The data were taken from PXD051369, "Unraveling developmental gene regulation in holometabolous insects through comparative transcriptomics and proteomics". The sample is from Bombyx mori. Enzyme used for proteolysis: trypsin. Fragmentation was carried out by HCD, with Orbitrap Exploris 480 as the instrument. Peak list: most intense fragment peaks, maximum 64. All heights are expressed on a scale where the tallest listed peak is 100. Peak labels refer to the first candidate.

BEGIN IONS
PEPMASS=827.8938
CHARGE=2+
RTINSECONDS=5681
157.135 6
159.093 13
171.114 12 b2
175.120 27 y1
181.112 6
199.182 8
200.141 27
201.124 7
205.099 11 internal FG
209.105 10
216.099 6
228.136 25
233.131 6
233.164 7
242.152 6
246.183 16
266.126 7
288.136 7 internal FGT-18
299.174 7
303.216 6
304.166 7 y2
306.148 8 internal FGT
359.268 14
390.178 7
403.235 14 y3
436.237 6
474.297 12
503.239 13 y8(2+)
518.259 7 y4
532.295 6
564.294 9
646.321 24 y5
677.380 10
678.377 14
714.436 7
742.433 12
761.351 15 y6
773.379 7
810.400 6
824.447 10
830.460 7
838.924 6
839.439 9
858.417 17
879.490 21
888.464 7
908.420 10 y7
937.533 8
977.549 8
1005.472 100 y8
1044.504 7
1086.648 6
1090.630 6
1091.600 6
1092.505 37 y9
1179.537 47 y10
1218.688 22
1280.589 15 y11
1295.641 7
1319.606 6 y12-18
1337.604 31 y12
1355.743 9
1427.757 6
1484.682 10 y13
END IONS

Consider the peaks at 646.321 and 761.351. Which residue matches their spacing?
Gap: 115.030 | Match: aspartate (D) | Residue mass: 115.027

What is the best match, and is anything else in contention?
  GIFGTSSPFDQDVER (0.99)